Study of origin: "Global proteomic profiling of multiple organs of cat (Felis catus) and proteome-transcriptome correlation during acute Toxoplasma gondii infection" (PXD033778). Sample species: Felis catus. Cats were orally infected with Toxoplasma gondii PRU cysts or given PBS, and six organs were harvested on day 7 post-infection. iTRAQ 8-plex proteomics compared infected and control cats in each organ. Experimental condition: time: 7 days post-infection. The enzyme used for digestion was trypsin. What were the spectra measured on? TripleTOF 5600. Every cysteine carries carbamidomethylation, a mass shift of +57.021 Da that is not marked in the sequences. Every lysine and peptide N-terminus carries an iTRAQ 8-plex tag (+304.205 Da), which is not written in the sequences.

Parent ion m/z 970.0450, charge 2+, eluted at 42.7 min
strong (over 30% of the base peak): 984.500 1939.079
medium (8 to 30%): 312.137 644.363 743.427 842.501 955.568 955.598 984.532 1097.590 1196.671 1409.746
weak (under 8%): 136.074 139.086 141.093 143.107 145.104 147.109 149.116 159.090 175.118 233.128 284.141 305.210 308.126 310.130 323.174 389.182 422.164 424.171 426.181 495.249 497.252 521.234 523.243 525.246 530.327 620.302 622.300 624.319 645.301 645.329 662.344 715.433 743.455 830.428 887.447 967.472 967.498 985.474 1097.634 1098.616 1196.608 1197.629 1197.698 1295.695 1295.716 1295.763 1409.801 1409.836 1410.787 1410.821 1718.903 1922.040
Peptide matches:
1) PQNVVLPGPAPWGFR (confidence 99%)
Calculated mass: 1938.0783 Da
Matched intensity: 61%
Bonds covered: 9 of 14
Measured neutral mass: 1938.075 Da
Residues whose order the peaks leave open: P1-Q2, P9-A10, P11-F14
Annotated peaks: parent at 1939.08, y9 at 984.50, y10 at 1097.59, y11 at 1196.67, b5 at 842.50, y13 at 1409.75, b4 at 743.43, b6 at 955.60, b3 at 644.36, cleaved tag at 305.21, y5 at 662.34, y12 at 1295.72, y9-NH3 at 967.47, y8 at 887.45, y1 at 175.12, b2 at 530.33, y7 at 830.43, Imm-W at 159.09, a4 at 715.43